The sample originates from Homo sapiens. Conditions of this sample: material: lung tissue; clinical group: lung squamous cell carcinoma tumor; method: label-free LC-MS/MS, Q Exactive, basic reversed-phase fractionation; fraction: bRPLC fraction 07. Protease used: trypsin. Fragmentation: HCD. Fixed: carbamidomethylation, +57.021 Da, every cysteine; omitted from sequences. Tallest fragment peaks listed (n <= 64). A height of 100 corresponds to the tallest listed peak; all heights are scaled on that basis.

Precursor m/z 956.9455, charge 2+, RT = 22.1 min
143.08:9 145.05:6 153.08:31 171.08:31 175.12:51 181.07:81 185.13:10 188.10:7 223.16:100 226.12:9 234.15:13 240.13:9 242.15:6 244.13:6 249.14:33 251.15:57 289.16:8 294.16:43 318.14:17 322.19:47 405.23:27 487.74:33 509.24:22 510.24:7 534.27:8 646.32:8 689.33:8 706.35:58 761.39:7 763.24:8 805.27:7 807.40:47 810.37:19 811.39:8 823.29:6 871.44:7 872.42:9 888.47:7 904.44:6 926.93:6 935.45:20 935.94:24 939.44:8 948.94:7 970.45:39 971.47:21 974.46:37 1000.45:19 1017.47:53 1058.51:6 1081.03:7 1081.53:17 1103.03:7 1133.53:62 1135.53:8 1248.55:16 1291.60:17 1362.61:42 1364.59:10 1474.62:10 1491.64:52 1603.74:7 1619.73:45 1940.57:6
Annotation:
181.07  b1+
1133.53  y9+
706.35  y6+
1491.64  y12+
175.12  y1+
807.40  y7+
322.19  y2+
1619.73  y13+
294.16  b2+
1362.61  y11+
970.45  y8+
153.08  a1+
405.23  b3-NH3+
810.37  y13++
1248.55  y10+
1474.62  y12-NH3+
534.27  b4-NH3+
689.33  y6-NH3+
Peptide: [Carbamyl]-HIKENDYYTPTGEFR, almost certain, 99%
PTMs: carbamylation on the N-terminus | Calculated monoisotopic mass: 1911.8751 Da | Backbone bonds with an ion: 11 of 14 | Order not shown by the fragments: P10-E13